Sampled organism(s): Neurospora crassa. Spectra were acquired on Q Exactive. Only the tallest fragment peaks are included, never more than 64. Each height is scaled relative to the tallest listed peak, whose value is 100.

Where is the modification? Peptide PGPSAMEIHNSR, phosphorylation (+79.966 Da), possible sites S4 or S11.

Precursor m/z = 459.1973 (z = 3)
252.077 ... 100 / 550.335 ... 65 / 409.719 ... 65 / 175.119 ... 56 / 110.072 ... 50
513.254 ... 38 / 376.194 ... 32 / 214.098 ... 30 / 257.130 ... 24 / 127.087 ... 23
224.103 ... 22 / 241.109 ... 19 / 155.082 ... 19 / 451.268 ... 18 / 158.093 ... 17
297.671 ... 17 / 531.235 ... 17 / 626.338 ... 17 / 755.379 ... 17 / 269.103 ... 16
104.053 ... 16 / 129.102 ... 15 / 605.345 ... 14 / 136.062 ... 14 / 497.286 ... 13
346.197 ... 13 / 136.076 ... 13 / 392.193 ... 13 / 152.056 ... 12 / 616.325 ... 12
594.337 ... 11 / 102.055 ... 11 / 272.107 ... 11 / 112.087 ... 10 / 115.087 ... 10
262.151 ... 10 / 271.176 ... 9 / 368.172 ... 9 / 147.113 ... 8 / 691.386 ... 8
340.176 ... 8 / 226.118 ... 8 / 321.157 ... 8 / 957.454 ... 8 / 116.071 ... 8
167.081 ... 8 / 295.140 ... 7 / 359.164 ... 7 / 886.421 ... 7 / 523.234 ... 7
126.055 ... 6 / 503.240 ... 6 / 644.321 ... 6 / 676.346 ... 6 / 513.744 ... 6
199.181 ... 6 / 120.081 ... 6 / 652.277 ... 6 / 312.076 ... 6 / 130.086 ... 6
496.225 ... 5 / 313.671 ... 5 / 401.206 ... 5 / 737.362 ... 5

The site is S4: PGPS[Phospho]AMEIHNSR. y4²⁺ at 257.130, y3 at 376.194 and y4 at 513.254 can be matched with the modification on S4, but not with it on S11.

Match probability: 99%
Assigned peaks: y1 = 175.119, imm. H = 110.072, y4 = 513.254, y3 = 376.194, y4²⁺ = 257.130, a2 = 127.087, b2 = 155.082, y1-NH3 = 158.093, y5 = 626.338, y6 = 755.379, imm. M = 104.053, b5-H3PO4 = 392.193, imm. E = 102.055, imm. R-NH3 = 112.087, y2 = 262.151, b4-H3PO4 = 321.157, y8 = 957.454, y3-NH3 = 359.164, y7 = 886.421, b6-H3PO4 = 523.234, y9-H3PO4²⁺ = 513.744, b7-H3PO4 = 652.277, y4-NH3 = 496.225, y5²⁺ = 313.671